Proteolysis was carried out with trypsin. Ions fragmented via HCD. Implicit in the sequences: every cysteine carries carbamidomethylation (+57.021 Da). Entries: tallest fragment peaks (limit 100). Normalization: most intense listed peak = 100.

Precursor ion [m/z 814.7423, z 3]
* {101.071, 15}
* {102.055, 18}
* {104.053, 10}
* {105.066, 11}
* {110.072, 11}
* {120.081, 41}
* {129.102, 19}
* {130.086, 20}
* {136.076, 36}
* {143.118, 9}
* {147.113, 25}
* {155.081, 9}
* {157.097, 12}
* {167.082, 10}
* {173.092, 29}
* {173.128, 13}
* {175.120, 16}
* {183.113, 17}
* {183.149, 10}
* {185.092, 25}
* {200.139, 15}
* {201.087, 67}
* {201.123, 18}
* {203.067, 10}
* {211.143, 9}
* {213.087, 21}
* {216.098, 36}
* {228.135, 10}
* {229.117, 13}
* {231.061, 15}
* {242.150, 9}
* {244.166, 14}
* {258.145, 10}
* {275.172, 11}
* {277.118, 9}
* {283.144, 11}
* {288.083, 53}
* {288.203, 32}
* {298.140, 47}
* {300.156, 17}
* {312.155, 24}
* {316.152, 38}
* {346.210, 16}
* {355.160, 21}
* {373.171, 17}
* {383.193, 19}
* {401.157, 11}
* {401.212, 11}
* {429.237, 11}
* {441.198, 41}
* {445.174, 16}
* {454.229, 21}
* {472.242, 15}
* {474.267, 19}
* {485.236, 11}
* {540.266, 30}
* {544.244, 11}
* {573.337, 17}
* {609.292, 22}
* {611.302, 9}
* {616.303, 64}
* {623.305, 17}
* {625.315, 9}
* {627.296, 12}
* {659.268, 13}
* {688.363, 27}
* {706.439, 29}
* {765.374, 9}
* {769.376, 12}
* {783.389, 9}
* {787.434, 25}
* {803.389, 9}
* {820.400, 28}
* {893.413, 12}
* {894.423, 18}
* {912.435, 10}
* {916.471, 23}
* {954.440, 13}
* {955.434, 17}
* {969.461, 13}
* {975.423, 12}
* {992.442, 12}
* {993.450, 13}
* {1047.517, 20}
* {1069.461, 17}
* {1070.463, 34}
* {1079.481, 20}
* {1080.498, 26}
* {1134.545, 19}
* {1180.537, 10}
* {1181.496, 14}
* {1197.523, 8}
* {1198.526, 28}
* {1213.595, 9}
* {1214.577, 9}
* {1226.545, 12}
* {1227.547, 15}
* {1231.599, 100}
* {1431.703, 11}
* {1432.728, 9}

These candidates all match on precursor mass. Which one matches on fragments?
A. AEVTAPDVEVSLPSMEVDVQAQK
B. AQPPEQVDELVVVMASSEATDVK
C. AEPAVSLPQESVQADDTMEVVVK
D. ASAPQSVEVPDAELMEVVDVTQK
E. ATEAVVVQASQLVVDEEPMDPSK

A

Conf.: firm, 99%
Fragment annotation:
101.071	imm Q
102.055	imm E
104.053	imm M
129.102	y1-H2O
130.086	y1-NH3
147.113	y1
173.092	a2
201.087	b2
258.145	y2-NH3
275.172	y2
298.140	internal-EVS-H2O
300.156	b3
312.155	internal-PDV
316.152	internal-EVS
346.210	y3
383.193	b4-H2O
429.237	internal-EVSL
441.198	internal-PDVE
445.174	internal-PSME
454.229	b5-H2O
472.242	b5
474.267	y4
540.266	internal-PDVEV
544.244	internal-PSMEV
573.337	y5
616.303	y11++
627.296	internal-PDVEVS
659.268	internal-PSMEVD
688.363	y6
765.374	b8-H2O
783.389	b8
787.434	y7
894.423	b9-H2O
912.435	b9
916.471	y8
1047.517	y9
1134.545	y10
1213.595	y11-H2O
1214.577	y11-NH3
1231.599	y11
1431.703	y13